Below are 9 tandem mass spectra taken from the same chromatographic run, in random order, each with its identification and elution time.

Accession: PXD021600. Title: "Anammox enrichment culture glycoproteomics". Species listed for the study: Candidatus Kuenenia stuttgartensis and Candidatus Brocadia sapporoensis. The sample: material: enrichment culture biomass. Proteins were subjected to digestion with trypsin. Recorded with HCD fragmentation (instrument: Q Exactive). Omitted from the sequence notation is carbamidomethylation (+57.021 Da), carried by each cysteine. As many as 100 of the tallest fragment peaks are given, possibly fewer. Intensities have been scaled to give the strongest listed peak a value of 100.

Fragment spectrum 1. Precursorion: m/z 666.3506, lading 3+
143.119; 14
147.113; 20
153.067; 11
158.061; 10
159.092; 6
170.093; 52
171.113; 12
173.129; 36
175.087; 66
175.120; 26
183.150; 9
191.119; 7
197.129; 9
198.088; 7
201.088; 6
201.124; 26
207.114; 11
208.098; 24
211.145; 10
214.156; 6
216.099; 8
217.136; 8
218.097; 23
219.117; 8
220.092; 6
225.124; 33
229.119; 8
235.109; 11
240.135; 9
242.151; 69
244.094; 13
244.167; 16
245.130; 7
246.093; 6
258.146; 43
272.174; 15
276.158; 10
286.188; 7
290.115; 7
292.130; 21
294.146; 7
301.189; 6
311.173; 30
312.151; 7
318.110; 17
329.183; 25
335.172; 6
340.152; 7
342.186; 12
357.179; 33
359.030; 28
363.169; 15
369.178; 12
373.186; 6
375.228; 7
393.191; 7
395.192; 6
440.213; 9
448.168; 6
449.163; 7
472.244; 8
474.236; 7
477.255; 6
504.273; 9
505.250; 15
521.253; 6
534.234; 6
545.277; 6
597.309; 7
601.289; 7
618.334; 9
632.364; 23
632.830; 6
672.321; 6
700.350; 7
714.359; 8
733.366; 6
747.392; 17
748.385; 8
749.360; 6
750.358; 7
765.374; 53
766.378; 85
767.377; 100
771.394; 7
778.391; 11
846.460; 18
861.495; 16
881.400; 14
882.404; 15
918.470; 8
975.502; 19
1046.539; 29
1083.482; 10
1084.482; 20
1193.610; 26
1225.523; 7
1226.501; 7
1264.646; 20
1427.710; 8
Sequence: LQSIGAYAFAEVDKEVEK
ID confidence: near certain, 99%
Peak annotations: y1 at 147.113; a2 at 214.156; b2-NH3 at 225.124; b2 at 242.151; y2-H2O at 258.146; y2 at 276.158; int(GAY) at 292.130; a3 at 301.189; b3-H2O at 311.173; b3 at 329.183; int(GAYA) at 363.169; y3 at 375.228; int(EVDK) at 472.244; y4 at 504.273; y10^2 at 597.309; y5 at 632.364; y11^2 at 632.830; y12^2 at 714.359; y6 at 747.392; y14^2 at 778.391; y7 at 846.460; y8 at 975.502; y9 at 1046.539; y10 at 1193.610; y11 at 1264.646; y12 at 1427.710
Elution time: 86.1 minutes

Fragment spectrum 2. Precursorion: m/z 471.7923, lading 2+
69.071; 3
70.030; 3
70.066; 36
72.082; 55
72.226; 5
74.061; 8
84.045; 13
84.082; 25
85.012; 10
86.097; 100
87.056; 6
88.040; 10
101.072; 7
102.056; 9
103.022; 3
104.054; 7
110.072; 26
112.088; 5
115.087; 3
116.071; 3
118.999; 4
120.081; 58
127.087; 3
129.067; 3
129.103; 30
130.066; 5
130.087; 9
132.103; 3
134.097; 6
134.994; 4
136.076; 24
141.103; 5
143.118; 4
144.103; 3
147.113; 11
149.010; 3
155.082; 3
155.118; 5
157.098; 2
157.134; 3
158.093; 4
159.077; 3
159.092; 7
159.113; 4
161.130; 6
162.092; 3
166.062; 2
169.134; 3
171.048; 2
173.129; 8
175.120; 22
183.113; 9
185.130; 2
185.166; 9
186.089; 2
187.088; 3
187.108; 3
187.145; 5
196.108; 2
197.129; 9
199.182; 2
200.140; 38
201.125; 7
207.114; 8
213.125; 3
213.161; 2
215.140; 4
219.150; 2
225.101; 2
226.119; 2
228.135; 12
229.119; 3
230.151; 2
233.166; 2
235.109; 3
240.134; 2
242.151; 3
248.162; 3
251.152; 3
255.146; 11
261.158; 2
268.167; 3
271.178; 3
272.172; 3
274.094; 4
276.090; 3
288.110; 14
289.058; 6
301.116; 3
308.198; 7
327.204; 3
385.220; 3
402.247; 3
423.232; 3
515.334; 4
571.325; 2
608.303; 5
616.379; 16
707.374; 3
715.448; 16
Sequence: NLVTINIR
ID confidence: near certain, 98%
Peak annotations: imm. V at 72.082; imm. T at 74.061; imm. L/I at 86.097; a1 at 87.056; imm. R-NH3 at 112.088; y1-NH3 at 158.093; y1 at 175.120; a2 at 200.140; b2 at 228.135; y2-NH3 at 271.178; b3 at 327.204; y3-NH3 at 385.220; y3 at 402.247; y4 at 515.334; y5 at 616.379; y6 at 715.448
Elution time: 52.7 minutes

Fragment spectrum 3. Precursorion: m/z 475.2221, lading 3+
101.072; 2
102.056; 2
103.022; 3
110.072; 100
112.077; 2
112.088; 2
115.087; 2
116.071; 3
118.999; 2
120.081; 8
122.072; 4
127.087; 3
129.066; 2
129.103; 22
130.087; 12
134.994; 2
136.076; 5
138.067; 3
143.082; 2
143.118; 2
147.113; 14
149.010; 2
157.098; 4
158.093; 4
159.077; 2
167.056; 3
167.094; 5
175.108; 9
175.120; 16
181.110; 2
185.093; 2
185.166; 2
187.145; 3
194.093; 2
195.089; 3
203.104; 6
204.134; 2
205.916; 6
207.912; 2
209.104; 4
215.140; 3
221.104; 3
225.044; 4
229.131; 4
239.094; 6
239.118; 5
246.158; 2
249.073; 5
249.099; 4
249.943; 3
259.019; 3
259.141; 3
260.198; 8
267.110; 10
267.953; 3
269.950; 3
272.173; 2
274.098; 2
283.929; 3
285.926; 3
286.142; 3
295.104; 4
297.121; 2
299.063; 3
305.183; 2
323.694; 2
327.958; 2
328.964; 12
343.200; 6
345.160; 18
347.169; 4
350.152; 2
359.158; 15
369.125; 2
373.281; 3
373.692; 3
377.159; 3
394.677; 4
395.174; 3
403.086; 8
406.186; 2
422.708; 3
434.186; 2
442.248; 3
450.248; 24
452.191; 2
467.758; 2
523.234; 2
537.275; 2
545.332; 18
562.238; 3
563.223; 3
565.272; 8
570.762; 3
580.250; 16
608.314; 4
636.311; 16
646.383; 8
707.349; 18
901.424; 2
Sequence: HEQGAGHAADGFAR
ID confidence: near certain, 99%
Peak annotations: imm. Q at 101.072; imm. E at 102.056; imm. H at 110.072; imm. R-NH3 at 112.088; int(AA-CO) at 115.087; imm. F at 120.081; int(GA) at 129.066; int(AA) at 143.082; y1-NH3 at 158.093; int(GH-CO) at 167.094; y1 at 175.120; int(HA-CO) at 181.110; int(GH) at 195.089; int(HA) at 209.104; y2-NH3 at 229.131; a2 at 239.118; y2 at 246.158; b2-H2O at 249.099; b2 at 267.110; b7-H2O^2 at 350.152; b7^2 at 359.158; b3-H2O at 377.159; b8^2 at 394.677; b3 at 395.174; y8^2 at 422.708; b4-H2O at 434.186; y4 at 450.248; b4 at 452.191; b5 at 523.234; b6-H2O at 562.238; b6-NH3 at 563.223; y5 at 565.272; y12-NH3^2 at 570.762; b6 at 580.250; y6 at 636.311; y7 at 707.349; y9 at 901.424
Elution time: 11.6 minutes

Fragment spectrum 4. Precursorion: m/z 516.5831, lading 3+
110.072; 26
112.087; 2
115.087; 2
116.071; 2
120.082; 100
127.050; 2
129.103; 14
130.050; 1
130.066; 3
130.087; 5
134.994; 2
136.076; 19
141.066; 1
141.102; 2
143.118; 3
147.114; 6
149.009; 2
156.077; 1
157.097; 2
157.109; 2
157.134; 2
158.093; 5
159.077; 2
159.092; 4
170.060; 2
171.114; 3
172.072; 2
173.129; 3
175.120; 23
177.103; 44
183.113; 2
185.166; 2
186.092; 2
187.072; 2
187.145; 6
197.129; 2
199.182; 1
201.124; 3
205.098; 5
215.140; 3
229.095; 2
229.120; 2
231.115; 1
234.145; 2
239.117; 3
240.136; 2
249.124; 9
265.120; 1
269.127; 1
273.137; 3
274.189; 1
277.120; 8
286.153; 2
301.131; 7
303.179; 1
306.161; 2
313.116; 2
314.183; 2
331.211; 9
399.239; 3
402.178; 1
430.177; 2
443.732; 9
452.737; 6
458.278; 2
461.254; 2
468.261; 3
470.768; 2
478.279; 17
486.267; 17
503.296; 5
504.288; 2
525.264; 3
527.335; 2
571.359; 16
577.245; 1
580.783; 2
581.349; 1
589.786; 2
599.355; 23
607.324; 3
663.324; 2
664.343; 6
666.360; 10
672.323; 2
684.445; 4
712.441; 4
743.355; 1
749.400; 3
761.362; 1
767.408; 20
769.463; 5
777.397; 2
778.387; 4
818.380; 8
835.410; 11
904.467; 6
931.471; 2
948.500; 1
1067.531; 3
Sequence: GFFEYHTYSLQR
ID confidence: near certain, 99%
Peak annotations: imm. H at 110.072; imm. R-NH3 at 112.087; imm. F at 120.082; imm. Y at 136.076; y1-H2O at 157.109; y1-NH3 at 158.093; int(SL-CO) at 173.129; y1 at 175.120; a2 at 177.103; int(SL-H2O) at 183.113; int(SL) at 201.124; b2 at 205.098; int(HT) at 239.117; int(FE-CO) at 249.124; int(TY) at 265.120; int(YH-CO) at 273.137; int(FE) at 277.120; y2-NH3 at 286.153; int(YH) at 301.131; y2 at 303.179; y3-NH3 at 399.239; int(YHT) at 402.178; int(EYH) at 430.177; y7-H2O^2 at 443.732; y7^2 at 452.737; y4-NH3 at 486.267; y4 at 503.296; y8-H2O^2 at 525.264; int(FEYH) at 577.245; y9-H2O^2 at 589.786; y10-H2O^2 at 663.324; y5 at 666.360; y10^2 at 672.323; y6-H2O at 749.400; y6 at 767.408; y7 at 904.467; y8 at 1067.531
Further peaks fit a co-eluting peptide: RLESILGNGEFGVR/3 at m/z 516.29, with y2 at 274.189; y3 at 331.211; y4 at 478.279; b5 at 599.355; y5 at 607.324; y6 at 664.343; b6 at 712.441; b7 at 769.463; y7 at 778.387; y8 at 835.410
Elution time: 66.0 minutes

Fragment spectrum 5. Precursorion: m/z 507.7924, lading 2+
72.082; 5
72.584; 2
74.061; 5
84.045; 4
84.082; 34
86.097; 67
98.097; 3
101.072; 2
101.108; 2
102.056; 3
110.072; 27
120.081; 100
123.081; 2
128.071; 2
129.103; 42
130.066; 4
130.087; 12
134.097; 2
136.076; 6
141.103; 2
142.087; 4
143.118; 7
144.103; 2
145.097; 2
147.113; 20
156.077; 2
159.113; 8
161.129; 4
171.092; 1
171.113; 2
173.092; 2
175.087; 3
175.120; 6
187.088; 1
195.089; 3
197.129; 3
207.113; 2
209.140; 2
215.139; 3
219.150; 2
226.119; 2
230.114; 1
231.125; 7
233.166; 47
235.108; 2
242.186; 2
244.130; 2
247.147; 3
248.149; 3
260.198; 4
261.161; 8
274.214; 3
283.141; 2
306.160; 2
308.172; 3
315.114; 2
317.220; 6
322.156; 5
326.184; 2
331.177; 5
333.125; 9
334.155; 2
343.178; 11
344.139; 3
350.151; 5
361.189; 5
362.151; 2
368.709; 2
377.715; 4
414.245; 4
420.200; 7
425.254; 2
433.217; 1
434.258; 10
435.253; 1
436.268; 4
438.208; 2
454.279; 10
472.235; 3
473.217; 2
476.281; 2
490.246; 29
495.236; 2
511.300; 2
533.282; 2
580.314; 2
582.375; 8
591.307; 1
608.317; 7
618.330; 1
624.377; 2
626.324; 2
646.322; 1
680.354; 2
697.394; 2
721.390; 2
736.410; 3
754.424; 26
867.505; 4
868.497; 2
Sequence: FLGDKHGLK
ID confidence: near certain, 99%
Peak annotations: imm. K-NH3 at 84.082; imm. L/I at 86.097; imm. K at 101.108; imm. H at 110.072; imm. F at 120.081; y1-H2O at 129.103; y1-NH3 at 130.087; int(LG-CO) at 143.118; y1 at 147.113; int(LG) at 171.113; int(HG) at 195.089; a2 at 233.166; y2-H2O at 242.186; int(DK) at 244.130; y2 at 260.198; b2 at 261.161; int(HGL) at 308.172; y3 at 317.220; y7-H2O^2 at 368.709; y7^2 at 377.715; y8-H2O^2 at 425.254; y8^2 at 434.258; y4-H2O at 436.268; int(GDKH) at 438.208; y4 at 454.279; y5 at 582.375; b6-H2O at 680.354; y7-H2O at 736.410; y7 at 754.424; y8 at 867.505
Elution time: 16.1 minutes

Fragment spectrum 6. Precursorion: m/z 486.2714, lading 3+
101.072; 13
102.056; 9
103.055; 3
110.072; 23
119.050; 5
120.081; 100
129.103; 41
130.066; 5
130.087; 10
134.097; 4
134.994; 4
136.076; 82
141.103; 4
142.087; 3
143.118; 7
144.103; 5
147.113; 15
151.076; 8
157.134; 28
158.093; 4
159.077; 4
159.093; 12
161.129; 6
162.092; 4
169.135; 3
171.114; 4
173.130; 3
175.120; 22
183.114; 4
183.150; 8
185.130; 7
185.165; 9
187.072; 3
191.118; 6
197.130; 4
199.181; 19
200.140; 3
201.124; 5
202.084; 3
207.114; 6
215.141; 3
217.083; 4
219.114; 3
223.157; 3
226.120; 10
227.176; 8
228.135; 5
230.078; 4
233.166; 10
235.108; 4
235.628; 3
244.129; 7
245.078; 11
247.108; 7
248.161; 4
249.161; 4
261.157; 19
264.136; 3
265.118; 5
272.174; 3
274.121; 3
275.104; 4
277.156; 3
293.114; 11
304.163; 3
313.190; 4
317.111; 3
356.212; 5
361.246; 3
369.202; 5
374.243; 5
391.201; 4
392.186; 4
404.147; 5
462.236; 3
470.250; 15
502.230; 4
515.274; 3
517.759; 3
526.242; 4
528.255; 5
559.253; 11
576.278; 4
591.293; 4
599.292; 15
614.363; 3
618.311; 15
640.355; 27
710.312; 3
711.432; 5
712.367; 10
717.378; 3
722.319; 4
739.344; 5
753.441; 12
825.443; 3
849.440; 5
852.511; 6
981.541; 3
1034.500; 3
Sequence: ALQYEVIGITGHR
ID confidence: near certain, 99%
Peak annotations: imm. Q at 101.072; imm. E at 102.056; imm. H at 110.072; imm. Y at 136.076; a2 at 157.134; y1-NH3 at 158.093; y1 at 175.120; b2 at 185.130; y4^2 at 235.628; b3 at 313.190; y3 at 369.202; int(YEV) at 392.186; y4 at 470.250; y6 at 640.355; y7 at 753.441; y8 at 852.511
Further peaks fit a co-eluting peptide: KDFANYVDEINK/3 at m/z 485.91, with y1 at 147.113; b2 at 244.129; y2 at 261.157; y3 at 374.243; b3 at 391.201; b4 at 462.236; b5 at 576.278; y5 at 618.311; y6 at 717.378; b6 at 739.344
Elution time: 56.4 minutes

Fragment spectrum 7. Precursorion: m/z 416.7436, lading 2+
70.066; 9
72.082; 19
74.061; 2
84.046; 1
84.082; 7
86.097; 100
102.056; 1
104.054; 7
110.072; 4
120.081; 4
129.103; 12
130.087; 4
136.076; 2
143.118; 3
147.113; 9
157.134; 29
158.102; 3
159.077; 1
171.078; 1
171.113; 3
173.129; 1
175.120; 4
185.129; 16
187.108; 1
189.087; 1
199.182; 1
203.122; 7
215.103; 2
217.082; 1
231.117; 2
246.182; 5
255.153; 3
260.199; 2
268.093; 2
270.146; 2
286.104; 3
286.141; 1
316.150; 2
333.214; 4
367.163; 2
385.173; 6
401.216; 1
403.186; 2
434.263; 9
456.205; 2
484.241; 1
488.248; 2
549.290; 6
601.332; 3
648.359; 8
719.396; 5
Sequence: LAVDTSVK
ID confidence: near certain, 99%
Peak annotations: imm. V at 72.082; imm. T at 74.061; imm. K-NH3 at 84.082; imm. L/I at 86.097; y1-H2O at 129.103; y1-NH3 at 130.087; int(AV-CO) at 143.118; y1 at 147.113; a2 at 157.134; int(TS-H2O) at 171.078; int(AV) at 171.113; b2 at 185.129; int(SV) at 187.108; int(TS) at 189.087; int(VD) at 215.103; int(DT) at 217.082; y2 at 246.182; int(AVD) at 286.141; int(VDT) at 316.150; y3 at 333.214; int(VDTS) at 403.186; y4 at 434.263; y5 at 549.290; y6 at 648.359; y7 at 719.396
Elution time: 24.1 minutes

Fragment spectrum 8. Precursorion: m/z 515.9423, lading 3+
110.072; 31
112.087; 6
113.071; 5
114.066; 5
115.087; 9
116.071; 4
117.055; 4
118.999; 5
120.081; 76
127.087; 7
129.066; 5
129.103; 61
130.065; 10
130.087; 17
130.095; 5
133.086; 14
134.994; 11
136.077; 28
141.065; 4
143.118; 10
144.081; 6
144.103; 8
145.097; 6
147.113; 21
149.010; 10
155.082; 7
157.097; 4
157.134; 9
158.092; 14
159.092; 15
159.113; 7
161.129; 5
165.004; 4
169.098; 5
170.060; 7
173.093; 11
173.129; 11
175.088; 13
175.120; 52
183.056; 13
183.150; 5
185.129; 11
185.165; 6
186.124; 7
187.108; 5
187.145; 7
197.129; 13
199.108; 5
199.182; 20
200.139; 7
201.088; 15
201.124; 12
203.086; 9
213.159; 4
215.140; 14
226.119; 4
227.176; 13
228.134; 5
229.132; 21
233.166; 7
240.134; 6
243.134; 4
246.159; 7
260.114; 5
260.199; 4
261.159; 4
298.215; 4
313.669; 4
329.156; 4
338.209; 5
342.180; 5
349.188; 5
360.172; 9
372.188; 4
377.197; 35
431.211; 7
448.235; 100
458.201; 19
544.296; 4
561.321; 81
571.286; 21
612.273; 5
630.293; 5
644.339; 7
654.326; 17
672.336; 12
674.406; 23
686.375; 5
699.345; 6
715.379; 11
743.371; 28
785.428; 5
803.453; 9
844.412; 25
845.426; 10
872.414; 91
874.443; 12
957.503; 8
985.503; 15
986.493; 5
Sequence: GRDEITAEILAMAR
ID confidence: near certain, 99%
Peak annotations: imm. R-NH3 at 112.087; int(TA-CO) at 145.097; int(TA-H2O) at 155.082; int(LA-CO) at 157.134; y1-NH3 at 158.092; int(TA) at 173.093; y1 at 175.120; int(LA) at 185.129; int(IT-CO) at 187.145; int(IT-H2O) at 197.129; int(IL-CO) at 199.182; int(AE) at 201.088; int(AM) at 203.086; int(IT) at 215.140; int(IL) at 227.176; y2-NH3 at 229.132; int(EI) at 243.134; y2 at 246.159; int(ILA) at 298.215; b3 at 329.156; y3-NH3 at 360.172; b7^2 at 372.188; y3 at 377.197; y4-NH3 at 431.211; y4 at 448.235; b4 at 458.201; y5-NH3 at 544.296; y5 at 561.321; b5 at 571.286; a6 at 644.339; b6-H2O at 654.326; b6 at 672.336; y6 at 674.406; a7 at 715.379; b7 at 743.371; y7 at 803.453; b8 at 872.414; a9 at 957.503; b9 at 985.503
Elution time: 85.0 minutes

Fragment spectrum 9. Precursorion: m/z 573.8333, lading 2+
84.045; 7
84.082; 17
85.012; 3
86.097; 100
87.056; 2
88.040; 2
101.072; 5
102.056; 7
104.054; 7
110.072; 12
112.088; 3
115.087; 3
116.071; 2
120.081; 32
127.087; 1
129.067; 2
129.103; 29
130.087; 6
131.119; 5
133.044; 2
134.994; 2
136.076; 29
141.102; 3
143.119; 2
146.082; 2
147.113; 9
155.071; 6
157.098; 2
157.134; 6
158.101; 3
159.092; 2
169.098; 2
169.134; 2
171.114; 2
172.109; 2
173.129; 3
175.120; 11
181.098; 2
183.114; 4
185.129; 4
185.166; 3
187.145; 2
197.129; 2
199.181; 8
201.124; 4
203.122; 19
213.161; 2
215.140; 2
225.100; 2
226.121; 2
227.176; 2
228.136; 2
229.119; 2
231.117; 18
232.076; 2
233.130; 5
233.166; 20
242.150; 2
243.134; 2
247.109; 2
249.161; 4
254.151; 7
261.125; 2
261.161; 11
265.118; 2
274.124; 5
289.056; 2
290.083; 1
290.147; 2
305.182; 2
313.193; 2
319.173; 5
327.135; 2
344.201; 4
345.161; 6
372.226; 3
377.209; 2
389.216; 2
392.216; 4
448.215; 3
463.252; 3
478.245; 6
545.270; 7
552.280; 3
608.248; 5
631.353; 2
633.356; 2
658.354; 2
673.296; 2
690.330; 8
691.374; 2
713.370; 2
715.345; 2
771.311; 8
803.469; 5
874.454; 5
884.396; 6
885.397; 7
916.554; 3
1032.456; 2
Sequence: MVIIGAVASGTK
ID confidence: near certain, 99%
Peak annotations: imm. K-NH3 at 84.082; imm. L/I at 86.097; imm. M at 104.054; y1-H2O at 129.103; y1-NH3 at 130.087; y1 at 147.113; a2 at 203.122; int(GAV) at 228.136; b2 at 231.117; int(IGA) at 242.150; y3 at 305.182; b3 at 344.201; y4 at 392.216; y5 at 463.252; y7 at 633.356; y9 at 803.469; y10 at 916.554
Further peaks fit a co-eluting peptide: IFLYCESGR/2 at m/z 572.78, with y1 at 175.120; b2 at 261.161; y3 at 319.173; y4 at 448.215; y5 at 608.248; y6 at 771.311; y7 at 884.396
Elution time: 50.3 minutes